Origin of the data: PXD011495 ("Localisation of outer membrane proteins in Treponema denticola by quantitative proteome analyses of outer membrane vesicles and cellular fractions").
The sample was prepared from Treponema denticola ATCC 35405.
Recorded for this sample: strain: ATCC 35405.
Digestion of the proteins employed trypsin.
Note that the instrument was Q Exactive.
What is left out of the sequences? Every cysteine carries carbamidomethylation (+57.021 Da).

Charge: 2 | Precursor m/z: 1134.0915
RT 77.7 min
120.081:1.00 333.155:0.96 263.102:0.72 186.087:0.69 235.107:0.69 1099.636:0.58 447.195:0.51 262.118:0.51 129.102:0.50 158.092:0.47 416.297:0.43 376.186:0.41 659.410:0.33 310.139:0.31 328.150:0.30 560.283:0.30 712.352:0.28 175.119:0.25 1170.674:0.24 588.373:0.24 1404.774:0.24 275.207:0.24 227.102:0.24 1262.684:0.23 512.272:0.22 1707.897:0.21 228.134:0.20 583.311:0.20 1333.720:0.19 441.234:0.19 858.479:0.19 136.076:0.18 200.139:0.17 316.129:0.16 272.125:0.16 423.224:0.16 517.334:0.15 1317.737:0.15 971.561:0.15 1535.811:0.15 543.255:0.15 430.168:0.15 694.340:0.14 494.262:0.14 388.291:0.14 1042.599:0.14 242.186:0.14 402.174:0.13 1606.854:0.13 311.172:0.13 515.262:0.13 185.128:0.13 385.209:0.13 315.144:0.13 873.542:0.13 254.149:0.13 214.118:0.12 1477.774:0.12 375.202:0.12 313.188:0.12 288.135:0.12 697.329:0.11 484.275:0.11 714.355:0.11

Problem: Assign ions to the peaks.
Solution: 275.207: y2 +KK | 388.291: y3 +I | 517.334: y4 +E | 588.373: y5 +A | 659.410: y6 +A | 873.542: y8 +TI | 1099.636: y10 +PE | 1170.674: y11 +A | 1317.737: y12 +F | 1404.774: y13 +S | 1535.811: y14 +M | 1606.854: y15 +A | 1707.897: y16 +T | 186.087: b2 +NA | 333.155: b3 +F | 447.195: b4 +N | 560.283: b5 +I | 129.102: y1-H2O | 315.144: b3-H2O | 316.129: b3-NH3 | 430.168: b4-NH3 | 543.255: b5-NH3 | 714.355: b7-H2O | 158.092: a2 | 185.128: internal IA | 200.139: internal NI-CO | 227.102: internal PE | 228.134: internal NI | 235.107: internal SF | 242.186: internal IK | 262.118: internal FN | 272.125: internal AAE | 310.139: internal PET-H2O | 328.150: internal PET | 375.202: internal FNI | 385.209: internal IAAE | 441.234: internal PETI | 512.272: internal PETIA | 583.311: internal PETIAA | 120.081: immonium F

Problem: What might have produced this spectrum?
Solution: NAFNITAMSFAPETIAAEIKK [0.99]

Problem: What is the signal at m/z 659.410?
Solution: Identity of m/z 659.410: y6 - the last 6 residues (AAEIKK), charge 1+.

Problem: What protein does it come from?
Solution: NAD-dependent epimerase/dehydratase domain-containing protein (TDE_2401, Q73JL7), residues 239 to 259.

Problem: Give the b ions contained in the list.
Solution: b2, b3, b4 and b5.